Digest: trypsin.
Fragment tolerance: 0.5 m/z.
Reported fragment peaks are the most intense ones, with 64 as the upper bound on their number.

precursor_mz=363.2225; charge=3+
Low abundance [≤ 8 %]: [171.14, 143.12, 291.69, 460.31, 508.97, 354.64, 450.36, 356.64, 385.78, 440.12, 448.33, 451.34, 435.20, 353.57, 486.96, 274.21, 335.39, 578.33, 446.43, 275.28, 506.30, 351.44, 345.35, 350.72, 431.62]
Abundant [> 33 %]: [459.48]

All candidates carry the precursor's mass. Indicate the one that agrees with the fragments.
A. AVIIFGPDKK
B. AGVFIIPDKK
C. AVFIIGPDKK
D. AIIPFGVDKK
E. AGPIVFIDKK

AVFIIGPDKK, listed as C. In terms of matched b and y ions, the counts are 5 for A, 3 for B, 7 for C, 2 for D and 3 for E.

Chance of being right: 99%
Peak labels:
459.48	y8++
508.97	y9++
171.14	b2
450.36	y8-H2O++
143.12	a2